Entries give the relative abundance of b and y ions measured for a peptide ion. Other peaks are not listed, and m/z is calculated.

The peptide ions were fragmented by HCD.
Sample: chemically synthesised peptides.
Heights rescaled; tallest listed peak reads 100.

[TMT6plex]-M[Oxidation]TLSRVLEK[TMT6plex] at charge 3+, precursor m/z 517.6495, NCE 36
717.4708[28.00] "y4";678.3694[2.00] "b4";618.4024[45.00] "y3";591.3373[7.00] "b3";587.8715[31.01] "y8^2";537.3477[100.00] "y7^2";505.3183[50.00] "y2";480.8056[3.00] "y6^2";
478.2533[5.00] "b2";437.2896[5.00] "y5^2";417.7389[8.00] "b5^2";377.2056[3.00] "b1";376.2757[37.01] "y1";359.2390[1.00] "y4^2";309.7048[3.00] "y3^2"

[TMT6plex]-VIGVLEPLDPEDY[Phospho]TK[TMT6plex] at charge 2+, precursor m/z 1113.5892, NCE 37
1386.6392[14.00] "y9";1176.5023[6.00] "y7";1165.7030[24.00] "b9";1061.4753[100.00] "y6";937.5920[5.00] "b7";840.5392[52.98] "b6";835.3800[14.00] "y4";720.3531[28.00] "y3";
711.4966[42.99] "b5";598.4125[56.01] "b4";499.3441[49.00] "b3";477.3234[13.00] "y2";442.3227[38.99] "b2";376.2757[38.99] "y1";329.2386[58.98] "b1"

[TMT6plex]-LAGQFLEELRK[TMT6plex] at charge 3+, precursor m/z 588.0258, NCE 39
1419.8157[1.47] "y10";1230.6931[1.47] "b9";1163.6986[4.41] "y7";1117.6091[11.77] "b8";1016.6302[4.41] "y6";988.5665[16.17] "b7";903.5461[5.88] "y5";859.5239[14.71] "b6";
774.5035[2.94] "y4";746.4398[57.37] "b5";710.4115[76.46] "y10^2";693.9008[10.30] "b10^2";674.8929[29.42] "y9^2";646.3822[4.41] "y8^2";645.4609[5.88] "y3";599.3714[79.39] "b4";
532.3768[4.41] "y2";508.8187[5.88] "y6^2";471.3128[17.65] "b3";452.2767[4.41] "y5^2";414.2914[23.54] "b2";387.7554[44.12] "y4^2";376.2757[54.39] "y1";343.2543[41.19] "b1";
323.2341[100.00] "y3^2";266.6920[2.94] "y2^2"

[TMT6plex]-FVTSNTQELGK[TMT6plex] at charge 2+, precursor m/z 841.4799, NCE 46
1136.5785[2.00] "b8";1007.5359[3.00] "b7";904.5301[2.00] "y6";879.4774[5.00] "b6";803.4824[3.00] "y5";778.4297[13.00] "b5";675.4238[6.00] "y4";664.3867[11.00] "b4";
577.3547[21.00] "b3";546.3813[20.00] "y3";476.3070[37.99] "b2";433.2972[31.01] "y2";377.2386[100.00] "b1";376.2757[17.00] "y1"

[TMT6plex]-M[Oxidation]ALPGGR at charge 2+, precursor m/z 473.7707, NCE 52
570.3358[60.35] "y6";499.2987[22.41] "y5";448.2427[20.69] "b2";386.2146[81.05] "y4";377.2056[20.69] "b1";289.1619[8.62] "y3";232.1404[10.35] "y2";175.1190[100.00] "y1"

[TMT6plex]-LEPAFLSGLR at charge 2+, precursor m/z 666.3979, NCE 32
1157.6768[15.00] "b9";1044.5928[20.00] "b8";989.5414[39.99] "y9";987.5712[11.00] "b7";900.5392[18.01] "b6";860.4988[100.00] "y8";787.4551[30.00] "b5";763.4461[3.00] "y7";
692.4090[4.00] "y6";640.3867[17.00] "b4";569.3496[2.00] "b3";545.3406[4.00] "y5";472.2969[77.98] "b2";432.2565[4.00] "y4";345.2245[3.00] "y3";343.2543[34.01] "b1";
175.1190[31.01] "y1"

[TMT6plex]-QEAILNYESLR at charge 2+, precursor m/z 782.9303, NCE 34
1207.6317[38.45] "y10";1190.6255[23.07] "b8";1078.5891[38.45] "y9";1061.5829[15.38] "b7";1007.5520[23.07] "y8";898.5195[53.86] "b6";894.4680[30.76] "y7";784.4766[53.86] "b5";
781.3839[15.38] "y6";671.3926[100.00] "b4";667.3409[15.38] "y5";558.3085[84.62] "b3";504.2776[7.69] "y4";487.2714[76.90] "b2";375.2350[69.24] "y3";358.2288[76.90] "b1";
288.2030[15.38] "y2";175.1190[84.62] "y1"